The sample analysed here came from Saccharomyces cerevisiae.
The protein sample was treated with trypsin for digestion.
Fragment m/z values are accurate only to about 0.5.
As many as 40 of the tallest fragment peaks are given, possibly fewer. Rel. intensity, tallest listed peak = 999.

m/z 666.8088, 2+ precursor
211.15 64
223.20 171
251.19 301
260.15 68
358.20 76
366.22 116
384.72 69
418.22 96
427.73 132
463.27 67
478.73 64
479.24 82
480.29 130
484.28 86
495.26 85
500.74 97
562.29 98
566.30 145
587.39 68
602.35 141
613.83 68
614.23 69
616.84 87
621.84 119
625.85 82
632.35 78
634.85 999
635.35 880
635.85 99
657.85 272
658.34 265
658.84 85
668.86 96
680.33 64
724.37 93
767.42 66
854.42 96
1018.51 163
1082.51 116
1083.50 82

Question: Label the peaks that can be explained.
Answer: 480.29 = y4, 767.42 = y7, 484.28 = y9^2, 1082.51 = y10, 251.19 = b2, 366.22 = b3, 495.26 = b4, 566.30 = b5, 724.37 = b7, 500.74 = b9^2, 463.27 = y4-NH3, 223.20 = a2, 657.85 = precursor-H2O^2, 1083.50 = y10 13C

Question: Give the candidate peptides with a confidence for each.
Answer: HLDEATGEM[Oxidation]VSK
Probability: 99%